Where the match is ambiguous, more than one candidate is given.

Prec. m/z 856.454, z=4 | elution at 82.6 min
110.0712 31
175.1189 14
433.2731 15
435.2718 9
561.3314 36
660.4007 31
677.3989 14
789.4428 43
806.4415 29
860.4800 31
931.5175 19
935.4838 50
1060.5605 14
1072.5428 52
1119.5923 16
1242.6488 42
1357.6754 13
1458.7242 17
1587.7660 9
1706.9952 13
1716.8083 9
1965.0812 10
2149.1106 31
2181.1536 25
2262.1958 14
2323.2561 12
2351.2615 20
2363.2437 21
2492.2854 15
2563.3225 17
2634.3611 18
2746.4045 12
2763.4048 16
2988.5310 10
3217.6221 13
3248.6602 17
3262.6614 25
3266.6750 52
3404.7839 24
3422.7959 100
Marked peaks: 110.0712 is Imm-H, 175.1189 is y_1, 433.2731 is b_1, 435.2718 is y_3, 561.3314 is b_2, 660.4007 is b_3, 677.3989 is y_5, 789.4428 is b_4, 806.4415 is y_6, 860.4800 is b_5, 931.5175 is b_6, 935.4838 is y_7, 1060.5605 is b_7, 1072.5428 is y_8, 1119.5923 is b_15++, 1242.6488 is y_10, 1357.6754 is y_11, 1458.7242 is y_12, 1587.7660 is y_13, 1706.9952 is b_10, 1716.8083 is y_14, 1965.0812 is b_12, 2149.1106 is y_15, 2181.1536 is b_14, 2262.1958 is y_16, 2323.2561 is a_16, 2351.2615 is b_16, 2363.2437 is y_17, 2492.2854 is y_18, 2563.3225 is y_19, 2634.3611 is y_20, 2746.4045 is b_19, 2763.4048 is y_21, 2988.5310 is b_21, 3248.6602 is b_23, 3422.7959 is precursor
Best hit: (+304.21)-QQVEAAETIK(+304.21)EETDGLHEELEFIR
Probability: 0.99
Other possibilities: none
Formula: C137[13C]14H242N34[15N]4O51
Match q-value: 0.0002
Source protein: Microtubule-actin cross-linking factor 1 (Macf1, D3ZHV2)
Residues: 4084-4107
Protein's organism: Rattus norvegicus
Neutral mass: 3421.787 Da

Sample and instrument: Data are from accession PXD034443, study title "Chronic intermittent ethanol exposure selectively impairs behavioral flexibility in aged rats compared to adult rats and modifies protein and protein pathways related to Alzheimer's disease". The sample comes from Rattus norvegicus. The sample: material: hippocampus; time: young adult (8 weeks old at start); tmt mix: ethanol gavage and water gavage rats; fraction: 11. Proteolysis: trypsin. Mass spectrometer used: Q Exactive HF.